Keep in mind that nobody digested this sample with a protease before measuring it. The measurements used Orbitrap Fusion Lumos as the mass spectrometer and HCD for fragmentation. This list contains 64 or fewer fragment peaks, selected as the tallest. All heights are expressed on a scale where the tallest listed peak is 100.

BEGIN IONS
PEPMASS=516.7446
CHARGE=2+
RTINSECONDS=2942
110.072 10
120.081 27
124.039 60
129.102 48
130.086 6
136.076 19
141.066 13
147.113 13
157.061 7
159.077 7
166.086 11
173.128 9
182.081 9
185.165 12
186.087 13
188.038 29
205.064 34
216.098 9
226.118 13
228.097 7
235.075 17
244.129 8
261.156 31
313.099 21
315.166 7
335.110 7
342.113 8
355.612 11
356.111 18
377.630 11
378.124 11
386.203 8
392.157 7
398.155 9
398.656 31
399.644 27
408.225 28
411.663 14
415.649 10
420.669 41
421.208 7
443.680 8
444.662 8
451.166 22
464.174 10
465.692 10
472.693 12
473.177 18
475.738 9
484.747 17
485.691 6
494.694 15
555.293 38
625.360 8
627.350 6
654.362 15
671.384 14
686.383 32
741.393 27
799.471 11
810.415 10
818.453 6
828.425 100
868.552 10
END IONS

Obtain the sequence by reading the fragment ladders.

The precursor m/z of 516.7446 at charge 2+ translates to a neutral mass of 1031.475 Da.

The y series is read from the C-terminus and starts from water plus a proton (19.018):
y1 147.113: +128.095 = K
y2 261.156: +114.043 = N
y3 408.225: +147.069 = F
y4 555.293: +147.068 = F
y5 654.362: +99.069 = V
y6 741.393: +87.031 = S
y7 828.425: +87.032 = S
What remains between the final y ion and the whole peptide (MH+)? 204.06 = perhaps C + T, or G + M(+15.99) (order unknown)

Together the steps give {204.06}SSVFFNK, with each open stretch written as its mass.

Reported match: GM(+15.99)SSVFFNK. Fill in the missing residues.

Gap 204.06 -> GM(+15.99) (204.057)
Calculated mass 1031.475 Da; observed 1031.475 Da.

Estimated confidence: confident
Peak assignments:
immonium F: 120.081
y1-H2O+: 129.102
y1-NH3+: 130.086
b2-CH4SO+: 141.066
y1+: 147.113
b2+: 205.064
b3-CH4SO+: 228.097
y2-NH3+: 244.129
y2+: 261.156
y3+: 408.225
internal SSVF: 421.208
prec-CH4SO++: 484.747
y4+: 555.293
y5+: 654.362
y6+: 741.393
y7-H2O+: 810.415
y7+: 828.425